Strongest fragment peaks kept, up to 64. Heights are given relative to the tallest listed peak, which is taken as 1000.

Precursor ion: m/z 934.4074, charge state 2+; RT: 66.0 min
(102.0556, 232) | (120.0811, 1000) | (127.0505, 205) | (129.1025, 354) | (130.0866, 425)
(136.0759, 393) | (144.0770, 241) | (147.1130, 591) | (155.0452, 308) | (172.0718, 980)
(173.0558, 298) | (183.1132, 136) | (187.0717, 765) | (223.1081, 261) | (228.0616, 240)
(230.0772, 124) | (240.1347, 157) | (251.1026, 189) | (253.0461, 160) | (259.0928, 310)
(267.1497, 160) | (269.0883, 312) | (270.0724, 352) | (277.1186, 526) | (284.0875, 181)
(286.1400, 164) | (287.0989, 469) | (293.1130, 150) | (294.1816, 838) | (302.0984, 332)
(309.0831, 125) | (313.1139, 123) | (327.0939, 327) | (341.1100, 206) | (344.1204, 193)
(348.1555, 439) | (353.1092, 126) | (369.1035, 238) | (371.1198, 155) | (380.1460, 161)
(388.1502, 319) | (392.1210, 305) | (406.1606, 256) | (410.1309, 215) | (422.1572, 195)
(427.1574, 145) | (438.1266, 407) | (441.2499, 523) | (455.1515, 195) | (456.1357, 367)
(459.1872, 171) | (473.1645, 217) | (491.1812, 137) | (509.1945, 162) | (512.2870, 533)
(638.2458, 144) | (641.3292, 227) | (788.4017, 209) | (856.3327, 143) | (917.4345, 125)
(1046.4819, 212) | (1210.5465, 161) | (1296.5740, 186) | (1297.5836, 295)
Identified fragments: 102.0556 is E immonium, 120.0811 is F immonium, 129.1025 is y1-18, 130.0866 is y1-17, 136.0759 is Y immonium, 144.0770 is a2, 147.1130 is y1, 155.0452 is b2-17, 172.0718 is b2, 173.0558 is int. GD, 187.0717 is int. GE, 223.1081 is int. SY-28, 230.0772 is int. GDG, 251.1026 is int. SY, 259.0928 is int. EE, 269.0883 is b3-18, 270.0724 is b3-17, 277.1186 is int. EF, 284.0875 is int. DGE-18, 286.1400 is int. GEV, 287.0989 is b3, 293.1130 is int. YE, 294.1816 is y2, 302.0984 is int. DGE, 327.0939 is b4-17, 344.1204 is b4, 348.1555 is int. FEA, 380.1460 is int. SYE, 388.1502 is int. EEF-18, 406.1606 is int. EEF, 422.1572 is int. YEE, 441.2499 is y3, 455.1515 is b5-18, 456.1357 is b5-17, 473.1645 is b5, 512.2870 is y4, 641.3292 is y5, 788.4017 is y6, 917.4345 is y7, 1046.4819 is y8, 1296.5740 is y10, 1297.5836 is y10 iso1
Putative peptide: NGDGEVSYEEFEAFFK - 0.99
Molecular formula: C85H114N18O30 | Precursor mass error: +2.9 ppm | Observed mass: 1866.800 Da | Order not fixed by the main ion series: N1-G2, S7-Y8

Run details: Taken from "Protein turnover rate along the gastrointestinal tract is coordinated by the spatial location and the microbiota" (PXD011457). Sample species: Mus musculus. Experimental condition: treatment: germ-free. Proteins were subjected to digestion with trypsin. Fragmented by HCD.